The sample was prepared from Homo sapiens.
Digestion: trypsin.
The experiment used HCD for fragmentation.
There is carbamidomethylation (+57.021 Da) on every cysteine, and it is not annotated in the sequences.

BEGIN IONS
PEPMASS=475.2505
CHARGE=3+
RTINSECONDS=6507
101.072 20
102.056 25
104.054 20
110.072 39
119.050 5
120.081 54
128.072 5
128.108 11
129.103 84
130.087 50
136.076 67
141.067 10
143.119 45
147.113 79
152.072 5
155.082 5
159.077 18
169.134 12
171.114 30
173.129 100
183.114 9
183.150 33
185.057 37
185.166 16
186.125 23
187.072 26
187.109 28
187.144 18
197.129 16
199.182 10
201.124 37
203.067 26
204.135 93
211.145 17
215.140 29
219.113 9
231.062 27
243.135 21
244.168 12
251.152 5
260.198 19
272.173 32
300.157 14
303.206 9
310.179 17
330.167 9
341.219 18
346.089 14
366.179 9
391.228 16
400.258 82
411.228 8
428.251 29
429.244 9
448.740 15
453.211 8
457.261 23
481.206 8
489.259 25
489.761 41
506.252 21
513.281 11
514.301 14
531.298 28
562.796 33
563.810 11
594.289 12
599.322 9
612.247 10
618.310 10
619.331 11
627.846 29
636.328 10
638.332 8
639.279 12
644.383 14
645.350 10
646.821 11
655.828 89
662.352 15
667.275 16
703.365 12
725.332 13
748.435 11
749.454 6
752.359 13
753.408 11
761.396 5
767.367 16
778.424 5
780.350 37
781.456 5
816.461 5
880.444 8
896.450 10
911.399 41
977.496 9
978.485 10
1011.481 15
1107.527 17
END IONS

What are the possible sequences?
IGELDDHLMPVGK
Probability: 0.99
Competing matches: none in contention

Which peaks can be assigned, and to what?
102.056: E immonium | 104.054: M immonium | 110.072: H immonium | 129.103: y1-H2O+ | 130.087: y1-NH3+ | 143.119: a2+ | 147.113: y1+ | 171.114: b2+ | 186.125: y2-H2O+ | 187.109: y2-NH3+ | 204.135: y2+ | 300.157: b3+ | 303.206: y3+ | 366.179: internal DHL | 391.228: y7++ | 400.258: y4+ | 448.740: y8++ | 481.206: internal LDDH | 506.252: y9++ | 531.298: y5+ | 562.796: y10++ | 618.310: y11-H2O++ | 644.383: y6+ | 646.821: y12-H2O++ | 655.828: y12++ | 752.359: a7+ | 780.350: b7+